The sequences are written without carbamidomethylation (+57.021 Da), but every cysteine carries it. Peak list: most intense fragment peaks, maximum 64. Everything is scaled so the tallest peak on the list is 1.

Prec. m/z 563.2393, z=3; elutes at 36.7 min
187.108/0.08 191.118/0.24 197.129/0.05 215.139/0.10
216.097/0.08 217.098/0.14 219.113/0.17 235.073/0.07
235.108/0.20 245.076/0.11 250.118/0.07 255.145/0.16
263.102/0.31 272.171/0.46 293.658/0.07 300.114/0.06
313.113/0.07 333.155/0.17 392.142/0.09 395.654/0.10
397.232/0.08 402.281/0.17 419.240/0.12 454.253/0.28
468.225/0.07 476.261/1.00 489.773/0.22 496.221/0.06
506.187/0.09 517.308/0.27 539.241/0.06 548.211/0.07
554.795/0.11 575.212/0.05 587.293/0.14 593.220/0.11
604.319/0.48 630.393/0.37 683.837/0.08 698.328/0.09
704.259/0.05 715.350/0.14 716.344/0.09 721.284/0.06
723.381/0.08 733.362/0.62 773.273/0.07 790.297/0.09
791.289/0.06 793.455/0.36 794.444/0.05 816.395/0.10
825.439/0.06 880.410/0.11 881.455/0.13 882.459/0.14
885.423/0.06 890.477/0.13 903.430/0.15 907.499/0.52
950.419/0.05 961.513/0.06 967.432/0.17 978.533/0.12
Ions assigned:
m/z 216.097: int(SQ)
m/z 235.073: int(SM(ox))
m/z 235.108: a2
m/z 245.076: int(DE)
m/z 255.145: y2-NH3
m/z 263.102: b2
m/z 272.171: y2
m/z 392.142: b3
m/z 419.240: y3
m/z 476.261: y4
m/z 506.187: b4
m/z 539.241: y9-H2O 2+
m/z 575.212: b5-H2O
m/z 587.293: y5-NH3
m/z 593.220: b5
m/z 604.319: y5
m/z 715.350: y6-H2O
m/z 721.284: b6
m/z 733.362: y6
m/z 790.297: b7-H2O
m/z 791.289: b7-NH3
m/z 816.395: y7-CH4SO
m/z 903.430: y8-CH4SO
m/z 967.432: y8
Peptide matches:
  FDENSQSM(ox)EQGFPR	near certain
Theoretical neutral mass: 1686.6944 Da; Precursor mass error: +1.0 ppm; Share of listed intensity explained: 48%; Backbone bonds with an ion: 10 of 13; Protein: Stromelysin-2 (MMP10, P09238); Location: 410-423; Measured neutral mass: 1686.696 Da; Residues the ladder does not order: F1-D2, S7-M8, P13-R14
Likely interfering peptide: FANYIDKVR (2+), giving b2 219.113, b3 333.155, y3 402.281, b4 496.221, y4 517.308, y5 630.393, y6 793.455, y7 907.499, y8 978.533

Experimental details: Material from Homo sapiens was analysed. The study asks which proteins released by acute myeloid leukemia blasts, as soluble secretome or in extracellular vesicles such as exosomes, might mediate apoptosis resistance in the bone marrow microenvironment. This part holds Q Exactive runs of AML exosome preparations. Sample conditions: material: exosomes (extracellular vesicles) from AML blasts; clinical group: acute myeloid leukemia; method: LC-MS/MS, Q Exactive. Proteins were proteolysed with trypsin. Peptide fragmentation: HCD.